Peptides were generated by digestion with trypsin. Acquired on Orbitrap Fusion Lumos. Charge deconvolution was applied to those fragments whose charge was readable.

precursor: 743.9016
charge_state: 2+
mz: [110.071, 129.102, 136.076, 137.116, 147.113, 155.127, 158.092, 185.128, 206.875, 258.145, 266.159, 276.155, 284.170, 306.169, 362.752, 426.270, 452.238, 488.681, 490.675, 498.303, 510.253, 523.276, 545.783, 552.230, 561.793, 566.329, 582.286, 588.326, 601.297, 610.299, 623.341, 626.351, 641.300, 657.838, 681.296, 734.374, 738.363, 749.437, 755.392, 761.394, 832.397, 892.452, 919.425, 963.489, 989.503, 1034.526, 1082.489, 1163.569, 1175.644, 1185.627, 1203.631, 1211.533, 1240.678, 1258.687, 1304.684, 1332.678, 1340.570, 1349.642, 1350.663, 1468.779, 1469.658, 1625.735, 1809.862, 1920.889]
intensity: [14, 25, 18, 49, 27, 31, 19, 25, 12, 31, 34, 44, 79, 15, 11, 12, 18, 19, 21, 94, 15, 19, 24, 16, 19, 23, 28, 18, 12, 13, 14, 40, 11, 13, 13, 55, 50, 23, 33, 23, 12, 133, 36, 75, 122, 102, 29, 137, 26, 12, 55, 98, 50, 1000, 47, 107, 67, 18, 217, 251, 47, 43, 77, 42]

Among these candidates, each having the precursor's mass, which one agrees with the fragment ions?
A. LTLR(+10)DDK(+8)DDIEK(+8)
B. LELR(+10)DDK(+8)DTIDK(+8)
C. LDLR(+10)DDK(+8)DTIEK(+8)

It's C: LDLR(+10)DDK(+8)DTIEK(+8). For the b and y ions, the match counts are 5 for A, 2 for B and 11 for C.

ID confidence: confident
Assigned peaks:
| m/z | ion |
|---|---|
| 137.116 | y1-H2O |
| 155.127 | y1 |
| 266.159 | y2-H2O |
| 284.170 | y2 |
| 498.303 | y4 |
| 510.253 | internal-DLR(+10)D |
| 545.783 | b9^2 |
| 623.341 | b5 |
| 657.838 | b11-H2O^2 |
| 738.363 | b6 |
| 749.437 | y6 |
| 989.503 | b8 |
| 1175.644 | a10 |
| 1185.627 | b10-H2O |
| 1203.631 | b10 |
| 1240.678 | y10-H2O |
| 1258.687 | y10 |
| 1304.684 | a11 |
| 1332.678 | b11 |